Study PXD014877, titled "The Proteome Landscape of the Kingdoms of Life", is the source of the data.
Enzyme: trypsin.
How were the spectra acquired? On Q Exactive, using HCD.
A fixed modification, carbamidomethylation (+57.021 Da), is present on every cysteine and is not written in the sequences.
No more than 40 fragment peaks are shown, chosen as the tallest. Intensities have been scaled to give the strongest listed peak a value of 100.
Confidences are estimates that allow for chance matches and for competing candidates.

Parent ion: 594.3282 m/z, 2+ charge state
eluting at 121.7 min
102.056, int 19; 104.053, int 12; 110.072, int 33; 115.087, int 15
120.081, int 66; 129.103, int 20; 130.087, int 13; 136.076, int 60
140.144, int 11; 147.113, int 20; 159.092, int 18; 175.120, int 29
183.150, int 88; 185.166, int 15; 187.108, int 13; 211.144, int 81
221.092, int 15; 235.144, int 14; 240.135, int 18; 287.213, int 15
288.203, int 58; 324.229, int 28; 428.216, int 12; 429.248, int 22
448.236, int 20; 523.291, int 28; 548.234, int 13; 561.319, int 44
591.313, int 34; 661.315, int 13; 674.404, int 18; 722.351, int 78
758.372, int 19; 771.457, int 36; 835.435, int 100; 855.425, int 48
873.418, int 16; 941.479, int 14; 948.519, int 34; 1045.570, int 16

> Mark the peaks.
y1 (175.120); y2 (288.203); y5 (591.313); y6 (722.351); y7 (835.435); y8 (948.519); y9 (1045.570); y9++ (523.291); b3 (240.135); a2 (115.087); internal PLL (324.229); Imm-M (104.053)

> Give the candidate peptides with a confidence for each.
* AAPLLMSTDLR, 99%

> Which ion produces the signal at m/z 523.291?
Ion y9++ is the peak at m/z 523.291: the last 9 residues (PLLMSTDLR), charge 2+.

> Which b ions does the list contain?
b3.

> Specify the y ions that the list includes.
y1, y2, y5, y6, y7, y8 and y9.